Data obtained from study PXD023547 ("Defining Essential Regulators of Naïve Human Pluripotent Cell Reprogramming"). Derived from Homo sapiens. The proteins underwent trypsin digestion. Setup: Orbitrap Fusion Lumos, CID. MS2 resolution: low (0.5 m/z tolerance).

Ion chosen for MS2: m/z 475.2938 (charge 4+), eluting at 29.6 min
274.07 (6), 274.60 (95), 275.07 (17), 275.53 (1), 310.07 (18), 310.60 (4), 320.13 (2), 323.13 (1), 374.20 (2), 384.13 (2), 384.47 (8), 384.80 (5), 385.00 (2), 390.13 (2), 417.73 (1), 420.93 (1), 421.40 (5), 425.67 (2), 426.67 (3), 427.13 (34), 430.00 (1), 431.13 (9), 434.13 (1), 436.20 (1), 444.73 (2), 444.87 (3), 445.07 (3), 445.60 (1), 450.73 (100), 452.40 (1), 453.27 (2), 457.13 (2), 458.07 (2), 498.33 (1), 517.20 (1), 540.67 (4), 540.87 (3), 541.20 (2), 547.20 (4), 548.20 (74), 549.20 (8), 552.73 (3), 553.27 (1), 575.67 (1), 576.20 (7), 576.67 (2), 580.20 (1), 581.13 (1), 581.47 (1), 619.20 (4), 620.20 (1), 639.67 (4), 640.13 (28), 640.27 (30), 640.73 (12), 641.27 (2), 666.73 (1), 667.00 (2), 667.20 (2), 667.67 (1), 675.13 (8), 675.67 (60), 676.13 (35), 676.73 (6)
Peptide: (tmtpro)-K(tmtpro)LN(deam)DAQAPK(tmtpro)
Match probability: 85%
Lower-ranked matches: (tmtpro)-K(tmtpro)LNDAQ(deam)APK(tmtpro), 5%
Molecular formula: C66[13C]21H147N15[15N]6O24 | Intensity explained: 44% | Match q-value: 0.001 | From protein: Immunoglobulin G-binding protein A (spa, P38507) | Organism: Staphylococcus aureus | Observed mass: 1897.146 Da | Order not shown by the fragments: K1-D4, A5-Q6, P8-K9
Assignments (first sequence):
y2^2: 274.60
y3^2: 310.07
b4^2: 540.87
y2: 548.20
y2 isotope: 549.20
b6^2: 640.27
b7^2: 675.67